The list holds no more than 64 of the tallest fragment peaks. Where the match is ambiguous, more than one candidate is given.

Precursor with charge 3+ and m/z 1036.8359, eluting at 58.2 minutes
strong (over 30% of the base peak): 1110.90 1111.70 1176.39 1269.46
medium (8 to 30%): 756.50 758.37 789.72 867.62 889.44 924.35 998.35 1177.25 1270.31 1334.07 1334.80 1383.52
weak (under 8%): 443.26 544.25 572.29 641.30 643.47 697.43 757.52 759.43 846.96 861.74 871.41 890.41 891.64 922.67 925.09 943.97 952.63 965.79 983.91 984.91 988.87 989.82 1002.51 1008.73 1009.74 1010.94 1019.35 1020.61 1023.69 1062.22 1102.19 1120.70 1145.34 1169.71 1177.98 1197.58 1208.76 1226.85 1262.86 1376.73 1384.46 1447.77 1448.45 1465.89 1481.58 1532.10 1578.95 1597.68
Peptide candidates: {"DVEVEWMPFELRPSPSPQLDPVNDPSK": "99%"}
Modified residues: none; Elemental formula: C139H210N34O45S; Bonds covered: 13 of 26; Source protein: Uncharacterized protein YwbO (ywbO, P39598); Precursor neutral mass: 3107.486 Da; Residues the ladder does not order: D1-V2, P13-S14, P15-D20, P21-K27
Marked peaks: 1110.90 (y20++) | 1269.46 (y22++) | 1176.39 (y21++) | 1334.07 (y23++) | 889.44 (b7) | 1383.52 (y24++) | 867.62 (y16++) | 758.37 (b6) | 789.72 (y15++) | 756.50 (y7) | 924.35 (y17++) | 965.79 (y25+++) | 988.87 (y18++) | 890.41 (b7 iso1) | 757.52 (y7 iso1) | 572.29 (b5) | 443.26 (b4) | 1062.22 (y19++) | 544.25 (a5) | 922.67 (y24+++) | 759.43 (b6 iso1) | 697.43 (y13++)

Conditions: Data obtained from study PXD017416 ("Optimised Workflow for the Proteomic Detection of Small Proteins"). Species: Bacillus subtilis subsp. subtilis str. 168. The sample was digested using trypsin. How were the ions fragmented? By CID. Fragment masses are of low resolution, good to about 0.5 m/z.